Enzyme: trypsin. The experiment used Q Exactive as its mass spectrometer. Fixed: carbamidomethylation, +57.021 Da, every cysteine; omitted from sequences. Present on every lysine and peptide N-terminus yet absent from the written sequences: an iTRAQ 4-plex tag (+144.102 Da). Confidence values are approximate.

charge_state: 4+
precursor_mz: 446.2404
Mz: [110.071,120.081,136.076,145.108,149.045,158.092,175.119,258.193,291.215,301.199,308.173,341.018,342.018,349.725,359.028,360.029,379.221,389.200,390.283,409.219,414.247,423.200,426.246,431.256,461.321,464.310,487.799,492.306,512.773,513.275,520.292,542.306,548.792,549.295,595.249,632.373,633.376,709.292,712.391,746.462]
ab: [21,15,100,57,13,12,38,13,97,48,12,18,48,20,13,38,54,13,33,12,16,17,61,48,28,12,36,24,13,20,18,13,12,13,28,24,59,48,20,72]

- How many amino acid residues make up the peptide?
  Number of residues: 13.

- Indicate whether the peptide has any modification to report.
  Yes, report deamidation on N2.

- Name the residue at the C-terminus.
  Arginine (R).

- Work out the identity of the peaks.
  136.076 (Y immonium), 426.246 (y4), 145.108 (intact tag), 709.292 (b5), 431.256 (y6++), 175.119 (y1), 487.799 (y7++), 595.249 (b4), 349.725 (y5++), 423.200 (b2), 409.219 (y4-NH3), 158.092 (y1-NH3), 308.173 (b1)

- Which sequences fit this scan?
  YN(+0.98)GDNVIYKPPGR (almost certain, 99%)

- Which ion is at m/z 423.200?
  m/z 423.200 is due to b2, that is, the first 2 residues (YN), charge 1+.

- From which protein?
  Endoplasmic reticulum resident protein 44 (Erp44, Q9D1Q6), residues 204 to 216.